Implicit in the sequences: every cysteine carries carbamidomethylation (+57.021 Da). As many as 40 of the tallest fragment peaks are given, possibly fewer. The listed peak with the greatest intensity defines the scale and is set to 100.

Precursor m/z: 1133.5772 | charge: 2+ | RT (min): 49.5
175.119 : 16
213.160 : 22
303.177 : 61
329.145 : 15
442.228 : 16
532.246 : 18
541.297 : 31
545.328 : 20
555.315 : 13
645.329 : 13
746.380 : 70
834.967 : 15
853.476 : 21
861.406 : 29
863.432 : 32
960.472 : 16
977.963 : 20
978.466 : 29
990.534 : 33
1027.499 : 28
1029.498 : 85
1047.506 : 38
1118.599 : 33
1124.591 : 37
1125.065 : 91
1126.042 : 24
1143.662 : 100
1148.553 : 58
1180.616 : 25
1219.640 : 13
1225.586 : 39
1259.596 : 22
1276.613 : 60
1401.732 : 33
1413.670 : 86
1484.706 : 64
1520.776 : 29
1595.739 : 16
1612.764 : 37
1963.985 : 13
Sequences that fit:
1. VLVNDIQAHQTSVDTLNDAGR (almost certain, 99%)
Mods: none
Taxon: Nasonia vitripennis
Matched peaks:
175.119: y1
213.160: b2
303.177: y3
329.145: VND internal
442.228: LVND internal
532.246: y5
541.297: b5
645.329: y6
746.380: y7
853.476: b8
861.406: y8
863.432: y16²⁺
960.472: y9
977.963: y18²⁺
978.466: y18²⁺+i
990.534: b9
1027.499: y19²⁺
1029.498: y10-H2O
1047.506: y10
1118.599: b10
1125.065: precursor-NH3²⁺
1148.553: y11
1219.640: b11
1259.596: y12-NH3
1276.613: y12
1413.670: y13
1484.706: y14
1520.776: b14
1595.739: y15-NH3
1612.764: y15
1963.985: b18

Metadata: Source organism: Nasonia vitripennis. Digestion of the proteins employed trypsin. Spectrometer: Q Exactive HF.